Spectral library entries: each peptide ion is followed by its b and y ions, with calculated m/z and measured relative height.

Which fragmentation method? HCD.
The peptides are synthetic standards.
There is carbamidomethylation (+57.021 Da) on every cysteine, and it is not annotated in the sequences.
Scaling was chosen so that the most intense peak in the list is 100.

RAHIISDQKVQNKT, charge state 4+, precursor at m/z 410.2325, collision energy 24
(120.066, 11) "y1"
(183.106, 11) "b3^2+"
(239.648, 26) "b4^2+"
(296.190, 22) "b5^2+"
(339.706, 7) "b6^2+"
(362.203, 7) "y3"
(365.204, 100) "b3"
(383.556, 7) "b10^3+"
(397.219, 63) "b7^2+"
(423.246, 26) "y7^2+"
(425.242, 4) "y11^3+"
(461.249, 7) "b8^2+"
(478.288, 56) "b4"
(480.759, 7) "y8^2+"
(490.262, 11) "y4"
(506.955, 7) "b13^3+"
(524.275, 81) "y9^2+"
(580.817, 44) "y10^2+"
(589.330, 11) "y5"
(591.373, 4) "b5"

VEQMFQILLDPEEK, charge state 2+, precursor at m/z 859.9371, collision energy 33
(147.113, 3) "y1"
(229.118, 14) "b2"
(357.177, 35) "b3"
(405.198, 2) "y3"
(488.217, 7) "b4"
(502.251, 100) "y4"
(617.278, 25) "y5"
(635.286, 5) "b5"
(730.362, 16) "y6"
(763.344, 4) "b6"
(843.446, 29) "y7"
(876.428, 4) "b7"
(956.530, 20) "y8"
(989.512, 2) "b8"
(1084.589, 12) "y9"
(1231.657, 20) "y10"
(1362.697, 8) "y11"
(1490.756, 2) "y12"

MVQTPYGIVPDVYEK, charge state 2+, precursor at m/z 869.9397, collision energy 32
(147.113, 5) "y1"
(231.116, 20) "b2"
(276.155, 5) "y2"
(359.175, 36) "b3"
(439.219, 15) "y3"
(460.222, 17) "b4"
(538.287, 14) "y4"
(640.332, 15) "y11^2+"
(653.314, 3) "y5"
(690.856, 6) "y12^2+"
(750.367, 100) "y6"
(849.435, 33) "y7"
(890.444, 2) "b8"
(962.519, 7) "y8"
(1019.541, 25) "y9"
(1182.604, 12) "y10"
(1279.657, 77) "y11"
(1380.705, 13) "y12"
(1508.763, 1) "y13"

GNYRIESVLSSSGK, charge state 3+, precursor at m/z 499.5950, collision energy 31
(147.113, 13) "y1"
(172.072, 9) "b2"
(204.134, 12) "y2"
(233.119, 1) "y5^2+"
(289.661, 8) "y6^2+"
(291.166, 15) "y3"
(339.195, 2) "y7^2+"
(367.185, 2) "b6^2+"
(378.198, 27) "y4"
(410.701, 3) "b7^2+"
(460.235, 3) "b8^2+"
(465.230, 100) "y5"
(491.236, 8) "b4"
(560.293, 7) "b10^2+"
(578.314, 91) "y6"
(581.825, 9) "y11^2+"
(604.320, 6) "b5"
(663.357, 35) "y12^2+"
(677.383, 9) "y7"
(733.363, 16) "b6"
(764.415, 16) "y8"
(820.395, 30) "b7"
(893.457, 4) "y9"
(919.463, 31) "b8"
(1032.547, 1) "b9"

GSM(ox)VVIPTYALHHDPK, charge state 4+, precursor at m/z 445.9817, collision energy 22
(145.061, 2) "b2"
(147.113, 3) "y1"
(244.166, 80) "y2"
(292.096, 6) "b3"
(391.165, 19) "b4"
(393.537, 17) "y10^3+"
(490.233, 66) "b5"
(490.751, 4) "y8^2+"
(496.251, 2) "y4"
(513.254, 2) "b14^3+"
(541.275, 8) "y9^2+"
(589.801, 100) "y10^2+"
(603.317, 10) "b6"
(633.310, 2) "y5"
(646.343, 3) "y11^2+"

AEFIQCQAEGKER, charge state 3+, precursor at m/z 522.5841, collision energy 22
(201.087, 23) "b2"
(348.155, 8) "b3"
(461.239, 2) "b4"
(489.227, 8) "y8^2+"
(553.256, 28) "y9^2+"
(609.798, 28) "y10^2+"
(683.333, 100) "y11^2+"
(747.854, 5) "y12^2+"

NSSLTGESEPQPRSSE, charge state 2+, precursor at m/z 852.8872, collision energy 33
(202.082, 30) "b2"
(289.114, 18) "b3"
(402.198, 4) "b4"
(478.226, 3) "y4"
(503.246, 6) "b5"
(560.267, 1) "b6"
(575.278, 49) "y5"
(689.310, 3) "b7"
(703.337, 4) "y6"
(776.342, 1) "b8"
(800.390, 100) "y7"
(905.385, 2) "b9"
(929.432, 15) "y8"
(1016.464, 45) "y9"
(1145.507, 13) "y10"
(1202.528, 60) "y11"
(1303.576, 65) "y12"
(1416.660, 11) "y13"
(1503.692, 5) "y14"

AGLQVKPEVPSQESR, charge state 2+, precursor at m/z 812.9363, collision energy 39
(175.119, 8) "y1"
(242.150, 42) "b3"
(262.151, 13) "y2"
(370.208, 23) "b4"
(391.194, 2) "y3"
(469.277, 5) "b5"
(519.252, 2) "y4"
(578.801, 2) "y10^2+"
(606.284, 2) "y5"
(703.337, 25) "y6"
(802.405, 20) "y7"
(931.448, 5) "y8"
(1028.501, 100) "y9"
(1156.596, 22) "y10"
(1255.664, 9) "y11"

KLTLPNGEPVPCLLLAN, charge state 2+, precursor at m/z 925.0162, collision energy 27
(133.061, 14) "y1"
(204.098, 16) "y2"
(242.186, 3) "b2"
(317.182, 22) "y3"
(343.234, 3) "b3"
(430.266, 9) "y4"
(456.318, 27) "b4"
(475.769, 2) "b9^2+"
(525.303, 2) "b10^2+"
(543.350, 3) "y5"
(573.830, 2) "b11^2+"
(653.845, 22) "b12^2+"
(667.414, 2) "b6"
(703.381, 2) "y6"
(710.387, 68) "b13^2+"
(724.435, 2) "b7"
(766.929, 79) "b14^2+"
(800.433, 42) "y7"
(823.471, 32) "b15^2+"
(853.478, 27) "b8"
(858.990, 18) "b16^2+"
(950.531, 1) "b9"
(996.555, 9) "y9"
(1049.599, 100) "b10"
(1146.652, 2) "b11"
(1306.682, 5) "b12"
(1393.714, 3) "y13"
(1419.766, 5) "b13"
(1532.850, 1) "b14"

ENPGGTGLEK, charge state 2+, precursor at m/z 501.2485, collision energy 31
(147.113, 4) "y1"
(244.093, 11) "b2"
(276.155, 2) "y2"
(379.706, 100) "y8^2+"
(436.727, 1) "y9^2+"
(446.261, 4) "y4"
(547.309, 3) "y5"
(604.330, 9) "y6"
(661.352, 21) "y7"
(758.404, 60) "y8"

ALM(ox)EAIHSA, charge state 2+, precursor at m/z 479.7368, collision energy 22
(177.087, 5) "y2"
(185.128, 36) "b2"
(314.146, 18) "y3"
(332.164, 17) "b3"
(387.676, 100) "y7^2+"
(391.697, 5) "b7^2+"
(427.230, 12) "y4"
(435.213, 8) "b8^2+"
(444.218, 36) "y8^2+"
(461.206, 7) "b4"
(498.267, 15) "y5"
(532.244, 8) "b5"
(627.310, 40) "y6"
(645.328, 4) "b6"
(774.345, 69) "y7"
(782.387, 3) "b7"

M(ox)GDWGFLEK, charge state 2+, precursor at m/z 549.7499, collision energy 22
(147.113, 38) "y1"
(205.064, 58) "b2"
(276.155, 45) "y2"
(320.091, 68) "b3"
(389.239, 39) "y3"
(390.208, 4) "y6^2+"
(506.170, 21) "b4"
(536.308, 21) "y4"
(563.192, 9) "b5"
(593.329, 92) "y5"
(710.260, 16) "b6"
(779.409, 100) "y6"
(823.344, 20) "b7"
(894.436, 48) "y7"
(951.457, 52) "y8"
(952.387, 28) "b8"

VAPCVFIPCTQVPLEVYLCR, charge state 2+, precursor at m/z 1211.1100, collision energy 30
(175.119, 1) "y1"
(268.166, 2) "b3"
(428.196, 7) "b4"
(448.234, 1) "y3"
(527.265, 5) "b5"
(611.297, 7) "y4"
(674.333, 18) "b6"
(710.365, 6) "y5"
(787.417, 14) "b7"
(817.905, 4) "y13^2+"
(839.408, 1) "y6"
(1049.545, 31) "y8"
(1126.057, 3) "y18^2+"
(1148.613, 4) "y9"
(1276.672, 3) "y10"
(1377.719, 3) "y11"
(1537.750, 1) "y12"
(1634.803, 100) "y13"
(1747.887, 7) "y14"
(1894.955, 3) "y15"

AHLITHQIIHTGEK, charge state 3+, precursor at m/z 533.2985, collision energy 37
(147.113, 20) "y1"
(209.103, 100) "b2"
(276.155, 6) "y2"
(286.145, 4) "y5^2+"
(322.187, 37) "b3"
(333.177, 14) "y3"
(337.193, 5) "b6^2+"
(401.222, 16) "b7^2+"
(434.225, 32) "y4"
(435.271, 5) "b4"
(457.764, 2) "b8^2+"
(531.788, 14) "y9^2+"
(536.319, 7) "b5"
(571.283, 31) "y5"
(582.312, 12) "y10^2+"
(638.854, 5) "y11^2+"
(673.378, 6) "b6"
(684.367, 24) "y6"
(695.396, 9) "y12^2+"
(797.452, 25) "y7"
(914.521, 2) "b8"
(925.510, 17) "y8"
(1062.569, 6) "y9"
(1163.617, 6) "y10"